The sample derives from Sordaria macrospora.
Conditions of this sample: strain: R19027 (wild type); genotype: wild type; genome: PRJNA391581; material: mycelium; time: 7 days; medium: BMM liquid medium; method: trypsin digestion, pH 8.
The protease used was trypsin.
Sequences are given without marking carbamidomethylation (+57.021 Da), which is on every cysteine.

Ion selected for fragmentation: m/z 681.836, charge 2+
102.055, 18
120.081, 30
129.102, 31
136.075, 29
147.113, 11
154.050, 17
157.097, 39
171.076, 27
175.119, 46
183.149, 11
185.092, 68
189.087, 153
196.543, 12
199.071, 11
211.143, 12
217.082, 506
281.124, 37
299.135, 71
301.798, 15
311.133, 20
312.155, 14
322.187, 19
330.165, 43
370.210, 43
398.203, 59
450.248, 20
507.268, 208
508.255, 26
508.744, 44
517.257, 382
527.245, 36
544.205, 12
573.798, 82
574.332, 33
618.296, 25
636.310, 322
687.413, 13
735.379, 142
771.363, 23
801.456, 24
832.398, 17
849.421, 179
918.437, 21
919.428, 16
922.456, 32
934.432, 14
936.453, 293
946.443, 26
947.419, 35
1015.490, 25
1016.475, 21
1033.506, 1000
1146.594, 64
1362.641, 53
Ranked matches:
1. SELPSNVEGGAFR	99%
Mods: none
Chemical formula: C58H91N17O21
Explained intensity: 90%
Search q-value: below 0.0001
Source protein: 60S ribosomal protein L13 (SMACR_12601, A0A8S8ZXY5)
Protein's organism: Sordaria macrospora
Measured neutral mass: 1361.657 Da
Residues the ladder does not order: S1-E2, G10-A11
Fragment assignments:
102.055 Imm-E
120.081 Imm-F
157.097 int. PS-CO
175.119 y1
183.149 int. LP-CO
185.092 int. PS
189.087 a2
199.071 b2-H2O
211.143 int. LP
217.082 b2
281.124 int. PSN-H2O
299.135 int. PSN
312.155 b3-H2O
322.187 y2
330.165 b3
398.203 int. PSNV
450.248 y4
507.268 y5
508.255 y10-H2O++
508.744 y10-NH3++
517.257 y10++
527.245 int. PSNVE
573.798 y11++
618.296 y6-H2O
636.310 y6
735.379 y7
832.398 y8-NH3
849.421 y8
918.437 y9-H2O
919.428 y9-NH3
936.453 y9
1015.490 y10-H2O
1016.475 y10-NH3
1033.506 y10
1146.594 y11